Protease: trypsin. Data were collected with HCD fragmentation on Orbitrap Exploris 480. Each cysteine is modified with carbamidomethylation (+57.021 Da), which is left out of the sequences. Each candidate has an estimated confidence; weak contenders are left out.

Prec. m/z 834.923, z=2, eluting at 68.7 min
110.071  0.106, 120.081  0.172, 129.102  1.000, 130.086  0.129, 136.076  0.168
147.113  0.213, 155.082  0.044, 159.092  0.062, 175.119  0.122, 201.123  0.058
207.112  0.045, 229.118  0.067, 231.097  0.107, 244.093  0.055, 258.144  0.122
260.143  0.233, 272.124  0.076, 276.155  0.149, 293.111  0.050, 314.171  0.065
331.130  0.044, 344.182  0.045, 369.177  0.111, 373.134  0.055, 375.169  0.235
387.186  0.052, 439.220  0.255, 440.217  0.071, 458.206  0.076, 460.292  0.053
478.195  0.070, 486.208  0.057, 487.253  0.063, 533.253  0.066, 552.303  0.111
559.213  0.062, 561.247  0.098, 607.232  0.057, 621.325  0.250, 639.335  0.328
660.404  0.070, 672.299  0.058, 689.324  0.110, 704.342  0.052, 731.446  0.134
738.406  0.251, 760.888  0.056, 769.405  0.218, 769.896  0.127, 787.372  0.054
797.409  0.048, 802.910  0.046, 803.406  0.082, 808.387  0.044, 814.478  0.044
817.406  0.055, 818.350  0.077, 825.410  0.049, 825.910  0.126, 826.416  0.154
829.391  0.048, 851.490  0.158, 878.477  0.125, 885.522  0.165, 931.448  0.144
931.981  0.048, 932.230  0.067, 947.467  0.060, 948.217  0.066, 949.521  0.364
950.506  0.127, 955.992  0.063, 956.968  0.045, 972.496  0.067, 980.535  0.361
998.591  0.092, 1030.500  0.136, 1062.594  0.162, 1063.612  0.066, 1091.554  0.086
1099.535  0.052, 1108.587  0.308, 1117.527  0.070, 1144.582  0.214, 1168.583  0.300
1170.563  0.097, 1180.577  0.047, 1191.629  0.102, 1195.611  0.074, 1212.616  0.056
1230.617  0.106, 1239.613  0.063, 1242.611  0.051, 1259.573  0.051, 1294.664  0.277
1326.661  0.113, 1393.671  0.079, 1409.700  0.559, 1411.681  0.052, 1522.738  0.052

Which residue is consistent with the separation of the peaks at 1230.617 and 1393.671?
It works out to 163.054, which fits tyrosine (Y) (residue mass 163.063).

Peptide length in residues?
The peptide is 13 residues long.

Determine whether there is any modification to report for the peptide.
No, none.

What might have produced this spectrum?
MKDWQEIVSLYEK - 99%

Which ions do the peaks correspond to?
129.102 is y1-H2O, 130.086 is y1-NH3, 136.076 is immonium Y, 147.113 is y1, 159.092 is immonium W, 201.123 is internal SL, 258.144 is y2-H2O, 260.143 is b2, 276.155 is y2, 293.111 is internal YE, 375.169 is b3, 439.220 is y3, 533.253 is a4, 552.303 is y4, 559.213 is internal DWQE, 561.247 is b4, 621.325 is y5-H2O, 639.335 is y5, 738.406 is y6, 760.888 is y12-NH3²⁺, 769.405 is y12²⁺, 818.350 is b6, 825.910 is precursor-H2O²⁺, 826.416 is precursor-NH3²⁺, 851.490 is y7, 931.448 is b7, 980.535 is y8, 1030.500 is b8, 1091.554 is y9-NH3, 1099.535 is b9-H2O, 1108.587 is y9, 1117.527 is b9, 1212.616 is b10-H2O, 1230.617 is b10, 1294.664 is y10, 1393.671 is b11, 1409.700 is y11, 1522.738 is b12